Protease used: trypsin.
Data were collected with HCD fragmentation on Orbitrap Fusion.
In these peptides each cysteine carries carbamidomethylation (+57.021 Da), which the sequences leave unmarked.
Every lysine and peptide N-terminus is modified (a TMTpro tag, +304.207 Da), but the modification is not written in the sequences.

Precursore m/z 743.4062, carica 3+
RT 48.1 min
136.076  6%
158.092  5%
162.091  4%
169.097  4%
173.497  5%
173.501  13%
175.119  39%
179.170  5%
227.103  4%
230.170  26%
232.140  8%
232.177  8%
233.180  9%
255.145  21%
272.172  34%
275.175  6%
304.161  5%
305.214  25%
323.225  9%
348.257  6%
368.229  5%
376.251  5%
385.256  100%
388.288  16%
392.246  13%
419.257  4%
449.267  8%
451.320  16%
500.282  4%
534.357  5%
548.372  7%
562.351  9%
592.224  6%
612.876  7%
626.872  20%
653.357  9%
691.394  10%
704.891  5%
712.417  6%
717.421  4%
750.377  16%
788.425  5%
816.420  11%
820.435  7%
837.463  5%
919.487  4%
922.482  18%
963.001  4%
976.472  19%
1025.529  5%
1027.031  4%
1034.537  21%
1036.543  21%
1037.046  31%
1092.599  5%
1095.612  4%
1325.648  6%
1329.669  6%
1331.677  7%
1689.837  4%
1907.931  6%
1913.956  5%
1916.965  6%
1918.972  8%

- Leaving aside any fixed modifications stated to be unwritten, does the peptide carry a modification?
  No reportable modification.

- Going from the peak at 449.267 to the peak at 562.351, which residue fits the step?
  Observed difference: 113.084. Matching residue: leucine or isoleucine (L/I). Residue mass: 113.084.

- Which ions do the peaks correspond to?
  y1 175.119
y2 272.172
y3 385.256
y4 500.282
y6 750.377
y8 976.472
y9^2+ 704.891
b1 392.246
b2 449.267
b3 562.351
b4 691.394
b5 820.435
b6^2+ 626.872
b11^2+ 922.482
y1-17 158.092
y2-17 255.145
y3-17 368.229
a3 534.357
PE internal 227.103
PESYD internal 592.224
immonium Y 136.076
whole tag 305.214

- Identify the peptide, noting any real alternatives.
  SGLEEKPESYDIPR
Estimated confidence: 99%
Other candidates: none

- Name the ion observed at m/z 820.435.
  m/z 820.435 corresponds to b5, i.e. the first 5 residues (SGLEE), charge 1+.